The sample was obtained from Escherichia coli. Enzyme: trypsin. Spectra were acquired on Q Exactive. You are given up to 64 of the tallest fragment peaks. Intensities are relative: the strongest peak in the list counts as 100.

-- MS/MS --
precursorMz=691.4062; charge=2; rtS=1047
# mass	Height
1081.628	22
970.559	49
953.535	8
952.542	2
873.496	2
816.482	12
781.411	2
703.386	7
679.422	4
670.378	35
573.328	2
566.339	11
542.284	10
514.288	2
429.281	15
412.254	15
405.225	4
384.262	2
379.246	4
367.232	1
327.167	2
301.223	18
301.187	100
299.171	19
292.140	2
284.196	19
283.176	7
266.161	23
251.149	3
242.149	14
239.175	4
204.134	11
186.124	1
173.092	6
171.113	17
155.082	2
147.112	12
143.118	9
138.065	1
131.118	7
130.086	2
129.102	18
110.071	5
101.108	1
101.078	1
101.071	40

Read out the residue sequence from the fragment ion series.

At charge 2+, a precursor m/z of 691.4062 gives a neutral mass of 1380.798 Da.

The y ladder begins at 19.018 (water plus a proton) and is read from the C-terminus:
y1 147.112: +128.094 = K
y2 204.134: +57.022 = G
y3 301.187: +97.053 = P
y4 429.281: +128.094 = K
y6 679.422: +250.141 = a gap that fits H + L/I (order open)
y8 873.496: +194.074 = a gap that fits G + H (order open)
y9 970.559: +97.063 = P
Delta mass, final y ion to intact peptide (MH+): 411.25 = a gap, left open

b ladder as read from the N-terminus, with a proton (1.007) as the base:
b2 171.113: +170.106 = a gap that fits A + V, or G + L/I (order open)
b3 284.196: +113.083 = L/I
b4 412.254: +128.058 = Q
b(n) 703.386: +291.132 = a gap that fits Q + Y (order open)
b(n) 816.482: +113.096 = L/I
b(n) 953.535: +137.053 = H
b(n) 1081.628: +128.093 = K
From: last b ion; to: whole peptide (MH+ - H2O); difference: 282.17 = a gap, left open

Reading, N- to C-terminus: <gap 170.106>LQP<gap 194.074>LHKPGK (unresolved stretches are given as masses). L = Leu or Ile.

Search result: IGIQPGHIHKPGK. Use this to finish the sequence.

170.106 Da is IG, whose residues add up to 170.106.
194.074 Da is GH, whose residues add up to 194.080.
The whole peptide comes to 1380.799 Da, against 1380.798 measured.

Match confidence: 99%
Interpreted peaks:
ion	m/z
y3	301.187
y9	970.559
imm. Q	101.071
int PGHIHK	670.378
int HK	266.161
b10	1081.628
int GIQ	299.171
b3	284.196
y1-H2O	129.102
b2	171.113
b4	412.254
y4	429.281
int IQ	242.149
b8	816.482
y1	147.112
y2	204.134
int PGHIH	542.284
a2	143.118
b9	953.535
b7	703.386
y3-H2O	283.176
imm. H	110.071
int IHK	379.246
int PGHI	405.225
y6	679.422
int HI	251.149
a4	384.262
y1-NH3	130.086
int PG	155.082
int PGH	292.140
y8	873.496
y2-H2O	186.124
imm. K	101.108